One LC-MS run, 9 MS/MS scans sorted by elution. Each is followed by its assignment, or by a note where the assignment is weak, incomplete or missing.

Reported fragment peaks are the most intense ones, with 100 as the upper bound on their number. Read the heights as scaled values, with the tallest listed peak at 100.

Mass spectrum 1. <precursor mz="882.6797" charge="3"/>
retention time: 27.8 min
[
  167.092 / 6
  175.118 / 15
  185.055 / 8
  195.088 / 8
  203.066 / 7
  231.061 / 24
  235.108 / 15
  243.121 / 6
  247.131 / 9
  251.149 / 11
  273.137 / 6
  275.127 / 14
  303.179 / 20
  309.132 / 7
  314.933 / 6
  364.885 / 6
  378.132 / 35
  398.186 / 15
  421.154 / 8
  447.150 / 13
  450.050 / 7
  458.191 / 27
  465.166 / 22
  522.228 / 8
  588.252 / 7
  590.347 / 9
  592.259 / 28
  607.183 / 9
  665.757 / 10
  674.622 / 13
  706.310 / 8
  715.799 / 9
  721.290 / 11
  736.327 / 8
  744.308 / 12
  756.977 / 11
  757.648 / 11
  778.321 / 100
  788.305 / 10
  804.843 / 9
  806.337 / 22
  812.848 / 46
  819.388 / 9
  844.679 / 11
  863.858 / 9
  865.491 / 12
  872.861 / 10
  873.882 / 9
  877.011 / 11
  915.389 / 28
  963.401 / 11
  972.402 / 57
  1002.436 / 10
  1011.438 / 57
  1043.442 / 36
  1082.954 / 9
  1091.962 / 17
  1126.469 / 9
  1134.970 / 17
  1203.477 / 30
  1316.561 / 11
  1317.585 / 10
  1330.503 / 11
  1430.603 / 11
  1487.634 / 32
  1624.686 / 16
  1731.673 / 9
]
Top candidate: DDFSC(+57.02)PYHHGNLC(+57.02)AGHGEC(+57.02)EAGR - 99%
Chemical formula: C107H152N36O38S3
Error: -2.2 ppm
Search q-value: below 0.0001
Measured neutral mass: 2645.017 Da
Peak labels:
| m/z | ion |
|---|---|
| 167.09 | internal HG-CO |
| 175.12 | y1 |
| 195.09 | internal HG |
| 203.07 | a2 |
| 231.06 | b2 |
| 235.11 | internal FS |
| 247.13 | internal HH-CO |
| 275.13 | internal HH |
| 303.18 | y3 |
| 309.13 | internal HGN |
| 378.13 | b3 |
| 398.19 | internal PYH |
| 447.15 | b4-H2O |
| 458.19 | y8²⁺ |
| 465.17 | b4 |
| 522.23 | y10²⁺ |
| 592.26 | y5 |
| 607.18 | b5-H2O |
| 665.76 | b11²⁺ |
| 706.31 | internal PYHHGN |
| 715.80 | y13²⁺ |
| 721.29 | y6 |
| 744.31 | y14²⁺ |
| 756.98 | y20³⁺ |
| 778.32 | y7 |
| 812.85 | y15²⁺ |
| 872.86 | y16-NH3²⁺ |
| 877.01 | p-NH3³⁺ |
| 915.39 | y8 |
| 963.40 | b17²⁺ |
| 972.40 | y9 |
| 1002.44 | y18-H2O²⁺ |
| 1011.44 | y18²⁺ |
| 1043.44 | y10 |
| 1082.95 | y19-NH3²⁺ |
| 1126.47 | y20-NH3²⁺ |
| 1134.97 | y20²⁺ |
| 1203.48 | y11 |
| 1316.56 | y12 |
| 1330.50 | b11 |
| 1430.60 | y13 |
| 1487.63 | y14 |
| 1624.69 | y15 |
| 1731.67 | b15 |

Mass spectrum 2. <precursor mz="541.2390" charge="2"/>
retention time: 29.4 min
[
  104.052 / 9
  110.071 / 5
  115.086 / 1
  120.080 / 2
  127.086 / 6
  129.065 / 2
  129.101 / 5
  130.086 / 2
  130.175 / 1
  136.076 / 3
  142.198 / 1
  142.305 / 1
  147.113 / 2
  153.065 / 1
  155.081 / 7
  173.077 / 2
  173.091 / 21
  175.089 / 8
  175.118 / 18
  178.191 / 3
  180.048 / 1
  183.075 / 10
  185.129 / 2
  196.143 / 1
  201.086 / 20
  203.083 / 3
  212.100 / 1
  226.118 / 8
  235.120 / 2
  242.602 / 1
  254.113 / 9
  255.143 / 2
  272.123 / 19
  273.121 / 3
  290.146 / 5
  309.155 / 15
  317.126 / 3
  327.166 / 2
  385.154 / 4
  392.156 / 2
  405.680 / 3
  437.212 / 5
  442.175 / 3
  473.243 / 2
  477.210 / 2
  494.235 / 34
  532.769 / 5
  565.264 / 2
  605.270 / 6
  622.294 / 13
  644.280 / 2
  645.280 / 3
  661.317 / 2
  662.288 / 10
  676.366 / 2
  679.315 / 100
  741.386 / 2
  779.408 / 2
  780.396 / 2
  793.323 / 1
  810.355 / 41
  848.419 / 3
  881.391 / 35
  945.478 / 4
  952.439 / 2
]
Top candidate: EAAMGQGFDR - 99%
Chemical formula: C44H68N14O16S
Error: -2.2 ppm
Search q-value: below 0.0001
Measured neutral mass: 1080.463 Da
Peak labels:
| m/z | ion |
|---|---|
| 104.05 | imm M |
| 120.08 | imm F |
| 173.09 | a2 |
| 175.09 | internal AM-CO |
| 175.12 | y1 |
| 183.08 | b2-H2O |
| 201.09 | b2 |
| 203.08 | internal AM |
| 254.11 | b3-H2O |
| 272.12 | b3 |
| 273.12 | y2-NH3 |
| 290.15 | y2 |
| 317.13 | internal MGQ |
| 385.15 | b4-H2O |
| 405.68 | y7²⁺ |
| 437.21 | y3 |
| 442.18 | b5-H2O |
| 477.21 | y4-NH3 |
| 494.24 | y4 |
| 605.27 | y5-NH3 |
| 622.29 | y5 |
| 662.29 | y6-NH3 |
| 679.32 | y6 |
| 793.32 | y7-NH3 |
| 810.36 | y7 |
| 881.39 | y8 |
| 952.44 | y9 |

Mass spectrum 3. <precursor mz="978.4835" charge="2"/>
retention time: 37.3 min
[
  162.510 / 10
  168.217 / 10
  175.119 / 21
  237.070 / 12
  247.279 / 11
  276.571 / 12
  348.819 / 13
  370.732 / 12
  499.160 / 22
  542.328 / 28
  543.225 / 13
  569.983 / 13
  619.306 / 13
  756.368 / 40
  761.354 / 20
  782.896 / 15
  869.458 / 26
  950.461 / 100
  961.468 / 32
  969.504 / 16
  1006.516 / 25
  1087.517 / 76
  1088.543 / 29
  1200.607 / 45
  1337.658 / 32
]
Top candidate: YLDNIHLHPEEEKYR - 90%
Chemical formula: C88H130N24O27
Error: -0.7 ppm
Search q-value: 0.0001
Measured neutral mass: 1954.952 Da
Peak labels:
| m/z | ion |
|---|---|
| 175.12 | y1 |
| 619.31 | b5 |
| 756.37 | b6 |
| 782.90 | y12²⁺ |
| 869.46 | b7 |
| 950.46 | y7 |
| 1006.52 | b8 |
| 1087.52 | y8 |
| 1200.61 | y9 |
| 1337.66 | y10 |

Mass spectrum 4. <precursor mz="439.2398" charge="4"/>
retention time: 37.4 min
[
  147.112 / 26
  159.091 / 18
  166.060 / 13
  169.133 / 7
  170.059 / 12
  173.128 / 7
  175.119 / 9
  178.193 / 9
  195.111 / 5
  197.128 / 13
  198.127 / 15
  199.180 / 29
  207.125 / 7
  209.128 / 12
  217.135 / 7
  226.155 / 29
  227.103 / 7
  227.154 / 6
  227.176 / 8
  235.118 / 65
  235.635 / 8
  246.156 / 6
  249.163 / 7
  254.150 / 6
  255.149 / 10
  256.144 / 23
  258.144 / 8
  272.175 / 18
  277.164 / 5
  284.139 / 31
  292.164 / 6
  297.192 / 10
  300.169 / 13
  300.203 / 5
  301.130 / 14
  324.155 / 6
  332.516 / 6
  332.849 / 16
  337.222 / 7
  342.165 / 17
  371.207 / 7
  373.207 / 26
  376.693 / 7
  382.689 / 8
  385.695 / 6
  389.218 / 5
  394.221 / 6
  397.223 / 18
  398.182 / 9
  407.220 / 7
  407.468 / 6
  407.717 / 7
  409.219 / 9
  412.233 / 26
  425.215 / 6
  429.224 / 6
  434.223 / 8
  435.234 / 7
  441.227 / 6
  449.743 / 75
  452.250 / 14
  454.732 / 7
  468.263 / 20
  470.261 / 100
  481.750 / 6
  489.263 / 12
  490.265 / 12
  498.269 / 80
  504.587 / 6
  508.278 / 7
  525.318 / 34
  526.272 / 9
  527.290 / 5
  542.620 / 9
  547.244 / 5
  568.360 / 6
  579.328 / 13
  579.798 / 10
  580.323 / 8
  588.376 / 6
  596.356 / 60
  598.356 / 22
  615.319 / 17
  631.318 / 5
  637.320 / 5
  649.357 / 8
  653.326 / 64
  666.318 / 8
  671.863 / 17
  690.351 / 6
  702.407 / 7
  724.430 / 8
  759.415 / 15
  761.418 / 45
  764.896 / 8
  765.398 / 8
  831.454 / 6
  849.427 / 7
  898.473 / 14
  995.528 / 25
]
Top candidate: KPWLAYPHYKPPEK - 99%
Chemical formula: C87H124N20O19
Error: -2.9 ppm
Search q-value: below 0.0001
Measured neutral mass: 1752.930 Da
Peak labels:
| m/z | ion |
|---|---|
| 147.11 | y1 |
| 159.09 | imm W |
| 195.11 | internal PP |
| 207.13 | internal PH-CO |
| 209.13 | b2-NH3 |
| 226.16 | b2 |
| 227.10 | internal PE |
| 235.12 | internal PH |
| 235.64 | y4²⁺ |
| 256.14 | internal PW-CO |
| 258.14 | y2-H2O |
| 272.18 | internal WL-CO |
| 284.14 | internal PW |
| 292.16 | internal YK |
| 300.17 | internal WL |
| 301.13 | internal HY |
| 324.16 | internal PPE |
| 332.52 | y8³⁺ |
| 371.21 | b6-H2O²⁺ |
| 373.21 | y3 |
| 389.22 | internal YKP |
| 394.22 | b3-H2O |
| 397.22 | internal PWL |
| 398.18 | internal YPH |
| 407.22 | y13⁴⁺ |
| 407.47 | y13⁴⁺ isotope |
| 407.72 | y13⁴⁺ 2nd isotope |
| 412.23 | b3 |
| 429.22 | internal HYK |
| 441.23 | y7-NH3²⁺ |
| 449.74 | y7²⁺ |
| 452.25 | y4-H2O |
| 468.26 | internal PWLA |
| 470.26 | y4 |
| 489.26 | y8-H2O²⁺ |
| 498.27 | y8²⁺ |
| 525.32 | b4 |
| 542.62 | y13³⁺ |
| 568.36 | a5 |
| 579.33 | b5-NH3 |
| 579.80 | y9²⁺ |
| 596.36 | b5 |
| 598.36 | y5 |
| 615.32 | y10²⁺ |
| 671.86 | y11²⁺ |
| 759.42 | b6 |
| 761.42 | y6 |
| 764.90 | y12²⁺ |
| 765.40 | y12²⁺ isotope |
| 898.47 | y7 |
| 995.53 | y8 |

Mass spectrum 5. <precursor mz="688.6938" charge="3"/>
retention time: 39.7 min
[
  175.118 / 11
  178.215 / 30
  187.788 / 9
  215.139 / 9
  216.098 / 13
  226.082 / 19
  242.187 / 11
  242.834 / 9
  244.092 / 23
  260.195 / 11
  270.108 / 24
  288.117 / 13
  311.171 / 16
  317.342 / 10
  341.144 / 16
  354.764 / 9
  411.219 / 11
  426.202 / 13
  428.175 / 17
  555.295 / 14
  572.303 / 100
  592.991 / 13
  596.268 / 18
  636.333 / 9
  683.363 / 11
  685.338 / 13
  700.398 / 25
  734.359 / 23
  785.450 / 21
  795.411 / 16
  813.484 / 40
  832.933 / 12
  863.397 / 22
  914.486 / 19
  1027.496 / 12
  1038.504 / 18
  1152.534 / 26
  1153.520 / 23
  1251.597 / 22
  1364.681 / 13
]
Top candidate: ASELGHSLNENVLKPAQEK - 90%
Chemical formula: C88H146N26O31
Error: -2.5 ppm
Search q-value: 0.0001
Measured neutral mass: 2063.060 Da
Peak labels:
| m/z | ion |
|---|---|
| 216.10 | internal NE-CO |
| 226.08 | internal NE-H2O |
| 242.19 | internal LK |
| 244.09 | internal NE |
| 270.11 | b3-H2O |
| 288.12 | b3 |
| 426.20 | internal PAQE |
| 572.30 | y5 |
| 592.99 | y16³⁺ |
| 683.36 | y6-NH3 |
| 700.40 | y6 |
| 795.41 | b8 |
| 813.48 | y7 |
| 1152.53 | b11 |
| 1251.60 | b12 |
| 1364.68 | b13 |

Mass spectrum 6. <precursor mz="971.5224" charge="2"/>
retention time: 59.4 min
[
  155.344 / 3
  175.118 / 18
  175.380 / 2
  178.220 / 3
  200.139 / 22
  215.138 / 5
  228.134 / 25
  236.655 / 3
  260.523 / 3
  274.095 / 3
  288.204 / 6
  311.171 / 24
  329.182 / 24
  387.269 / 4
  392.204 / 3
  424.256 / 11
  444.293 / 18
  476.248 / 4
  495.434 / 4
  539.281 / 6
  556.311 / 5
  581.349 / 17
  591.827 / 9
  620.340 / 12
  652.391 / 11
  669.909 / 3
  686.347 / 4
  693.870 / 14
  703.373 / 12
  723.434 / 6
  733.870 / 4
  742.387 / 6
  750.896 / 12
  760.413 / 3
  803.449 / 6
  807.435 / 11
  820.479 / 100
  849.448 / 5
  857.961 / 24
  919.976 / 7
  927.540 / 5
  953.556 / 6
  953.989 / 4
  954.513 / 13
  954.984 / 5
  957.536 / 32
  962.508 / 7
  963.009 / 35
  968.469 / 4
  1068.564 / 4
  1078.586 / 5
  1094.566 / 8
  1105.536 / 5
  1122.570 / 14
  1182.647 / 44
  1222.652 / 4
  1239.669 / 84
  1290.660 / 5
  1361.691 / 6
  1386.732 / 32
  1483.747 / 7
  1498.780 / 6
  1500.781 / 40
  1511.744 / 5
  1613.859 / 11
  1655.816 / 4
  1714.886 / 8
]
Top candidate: NITLNFGPQHPAAHGVLR - 99%
Chemical formula: C87H136N28O23
Error: -1.6 ppm
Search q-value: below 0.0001
Measured neutral mass: 1941.030 Da
Peak labels:
| m/z | ion |
|---|---|
| 175.12 | y1 |
| 200.14 | a2 |
| 215.14 | internal IT |
| 228.13 | b2 |
| 288.20 | y2 |
| 311.17 | b3-H2O |
| 329.18 | b3 |
| 387.27 | y3 |
| 424.26 | b4-H2O |
| 444.29 | y4 |
| 476.25 | internal TLNF |
| 539.28 | b5-NH3 |
| 556.31 | b5 |
| 581.35 | y5 |
| 591.83 | y11²⁺ |
| 620.34 | y12²⁺ |
| 652.39 | y6 |
| 686.35 | b6-NH3 |
| 693.87 | y13²⁺ |
| 703.37 | b6 |
| 723.43 | y7 |
| 742.39 | b7-H2O |
| 750.90 | y14²⁺ |
| 803.45 | y8-NH3 |
| 807.44 | y15²⁺ |
| 820.48 | y8 |
| 849.45 | y16-NH3²⁺ |
| 857.96 | y16²⁺ |
| 957.54 | y9 |
| 962.51 | p-H2O²⁺ |
| 963.01 | p-NH3²⁺ |
| 968.47 | b9-NH3 |
| 1068.56 | y10-NH3 |
| 1094.57 | a10 |
| 1105.54 | b10-NH3 |
| 1122.57 | b10 |
| 1182.65 | y11 |
| 1222.65 | y12-NH3 |
| 1239.67 | y12 |
| 1290.66 | b12 |
| 1361.69 | b13 |
| 1386.73 | y13 |
| 1483.75 | y14-NH3 |
| 1500.78 | y14 |
| 1613.86 | y15 |
| 1714.89 | y16 |

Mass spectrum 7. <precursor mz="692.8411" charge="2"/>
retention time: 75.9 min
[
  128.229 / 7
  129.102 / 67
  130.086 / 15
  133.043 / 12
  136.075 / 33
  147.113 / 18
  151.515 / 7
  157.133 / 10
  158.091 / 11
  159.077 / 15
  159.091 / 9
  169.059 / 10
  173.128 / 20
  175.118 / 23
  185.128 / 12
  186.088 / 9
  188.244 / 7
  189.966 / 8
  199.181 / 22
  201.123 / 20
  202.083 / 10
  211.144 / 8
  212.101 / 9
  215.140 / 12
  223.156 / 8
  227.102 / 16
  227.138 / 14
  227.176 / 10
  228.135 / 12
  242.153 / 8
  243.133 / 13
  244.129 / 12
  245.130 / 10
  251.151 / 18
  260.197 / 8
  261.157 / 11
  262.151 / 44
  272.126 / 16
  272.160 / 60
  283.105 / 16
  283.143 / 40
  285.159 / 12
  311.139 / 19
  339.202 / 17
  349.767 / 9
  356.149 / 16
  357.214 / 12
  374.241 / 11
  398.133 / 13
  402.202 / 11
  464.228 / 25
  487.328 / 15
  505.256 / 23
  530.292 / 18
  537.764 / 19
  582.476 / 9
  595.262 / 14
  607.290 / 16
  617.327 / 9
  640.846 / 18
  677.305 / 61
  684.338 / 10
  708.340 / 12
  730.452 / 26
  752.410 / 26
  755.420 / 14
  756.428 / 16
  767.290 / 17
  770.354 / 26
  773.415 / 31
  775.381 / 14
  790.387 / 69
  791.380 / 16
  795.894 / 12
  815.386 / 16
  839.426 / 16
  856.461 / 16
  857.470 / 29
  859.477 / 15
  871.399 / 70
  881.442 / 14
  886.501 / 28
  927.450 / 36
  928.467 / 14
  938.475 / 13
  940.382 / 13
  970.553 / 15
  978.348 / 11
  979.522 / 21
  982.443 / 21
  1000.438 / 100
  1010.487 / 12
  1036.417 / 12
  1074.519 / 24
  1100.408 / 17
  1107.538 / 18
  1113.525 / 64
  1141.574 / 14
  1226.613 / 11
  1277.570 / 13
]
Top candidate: SAIIETYVMDSR - 99%
Chemical formula: C59H97N15O21S
Error: -2.0 ppm
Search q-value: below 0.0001
Measured neutral mass: 1383.668 Da
Peak labels:
| m/z | ion |
|---|---|
| 136.08 | imm Y |
| 158.09 | y1-NH3 |
| 159.08 | b2 |
| 175.12 | y1 |
| 262.15 | y2 |
| 272.16 | b3 |
| 607.29 | y5 |
| 684.34 | p-NH3²⁺ |
| 770.35 | y6 |
| 871.40 | y7 |
| 982.44 | y8-H2O |
| 1000.44 | y8 |
| 1113.53 | y9 |
| 1226.61 | y10 |

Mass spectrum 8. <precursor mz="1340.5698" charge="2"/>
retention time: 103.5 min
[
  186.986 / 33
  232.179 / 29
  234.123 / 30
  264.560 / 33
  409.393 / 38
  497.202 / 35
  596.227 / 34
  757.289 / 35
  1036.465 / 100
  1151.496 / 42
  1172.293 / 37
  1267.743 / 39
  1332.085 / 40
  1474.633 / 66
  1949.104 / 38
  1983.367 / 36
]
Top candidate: EGDNVNYDWIHWDPEHSYEFK - 60%
Measured neutral mass: 2679.125 Da
Peak labels:
| m/z | ion |
|---|---|
| 497.20 | b5-H2O |
| 1036.47 | y8 |
| 1151.50 | y9 |
| 1332.09 | p-NH3²⁺ |
| 1474.63 | y11 |

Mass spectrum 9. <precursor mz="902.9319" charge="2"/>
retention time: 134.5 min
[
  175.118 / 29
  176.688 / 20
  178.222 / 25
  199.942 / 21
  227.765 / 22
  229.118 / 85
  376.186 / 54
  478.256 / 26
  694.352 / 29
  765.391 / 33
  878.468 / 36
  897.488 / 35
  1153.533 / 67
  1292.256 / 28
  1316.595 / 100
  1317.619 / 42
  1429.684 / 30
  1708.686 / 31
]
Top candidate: VEFLYC(+57.02)DLASMTSIR - 99%
Chemical formula: C79H125N19O25S2
Error: -2.4 ppm
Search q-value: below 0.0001
Measured neutral mass: 1803.849 Da
Peak labels:
| m/z | ion |
|---|---|
| 175.12 | y1 |
| 229.12 | b2 |
| 376.19 | b3 |
| 694.35 | y6 |
| 765.39 | y7 |
| 878.47 | y8 |
| 1153.53 | y10 |
| 1316.60 | y11 |
| 1429.68 | y12 |

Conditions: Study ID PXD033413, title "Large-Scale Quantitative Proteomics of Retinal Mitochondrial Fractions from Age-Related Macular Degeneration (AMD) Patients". Sample organism: Homo sapiens. Experimental condition: material: retinal pigment epithelium, organelle-enriched fraction; clinical group: early AMD (Minnesota Grading System stage 2). Proteins were subjected to digestion with trypsin. Which instrument? Orbitrap Fusion Lumos.